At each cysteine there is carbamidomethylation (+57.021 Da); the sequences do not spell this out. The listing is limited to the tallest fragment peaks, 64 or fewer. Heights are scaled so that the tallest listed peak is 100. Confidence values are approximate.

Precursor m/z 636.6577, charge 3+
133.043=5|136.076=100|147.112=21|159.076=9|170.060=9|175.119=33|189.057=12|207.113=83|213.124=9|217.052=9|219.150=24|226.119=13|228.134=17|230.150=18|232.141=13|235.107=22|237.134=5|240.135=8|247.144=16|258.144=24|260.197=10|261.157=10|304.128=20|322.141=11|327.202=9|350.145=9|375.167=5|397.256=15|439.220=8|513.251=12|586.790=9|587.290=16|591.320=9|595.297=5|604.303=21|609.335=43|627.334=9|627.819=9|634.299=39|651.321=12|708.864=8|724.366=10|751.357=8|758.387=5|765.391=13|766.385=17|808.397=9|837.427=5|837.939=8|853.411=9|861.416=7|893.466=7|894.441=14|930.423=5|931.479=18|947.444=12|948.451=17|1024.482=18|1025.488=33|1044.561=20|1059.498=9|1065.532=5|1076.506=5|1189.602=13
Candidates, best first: {"AYSAVVQLQSHDPDHIK": "99%"}
PTMs: none; Formula: C84H130N24O27; Precursor error: -1.3 ppm; Cleavages seen: 14 of 16; From protein: arginine--tRNA ligase (DPMN_108013, A0A9D4K7R2); Position in protein: 291-307; Observed mass: 1906.951 Da; Residues whose order the peaks leave open: A1-Y2, P13-D14
Fragment matches:
m/z 136.08: immonium Y
m/z 147.11: y1
m/z 159.08: int. SA
m/z 207.11: a2
m/z 228.13: int. VQ
m/z 235.11: b2
m/z 240.14: int. SAV-H2O
m/z 258.14: int. SAV
m/z 260.20: y2
m/z 304.13: b3-H2O
m/z 322.14: b3
m/z 327.20: int. VVQ
m/z 350.15: int. HDP
m/z 375.17: b4-H2O
m/z 397.26: y3
m/z 586.79: y10-NH3++
m/z 591.32: b6
m/z 595.30: y10++
m/z 609.34: y5
m/z 708.86: y12++
m/z 724.37: y6
m/z 758.39: y13++
m/z 837.43: y15++
m/z 861.42: y7
m/z 948.45: y8
m/z 1059.50: y9-NH3
m/z 1076.51: y9
m/z 1189.60: y10

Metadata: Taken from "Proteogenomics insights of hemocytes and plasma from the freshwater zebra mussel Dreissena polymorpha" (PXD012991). Sample source (organism): Dreissena polymorpha. For digestion, trypsin was used. Acquired on Q Exactive.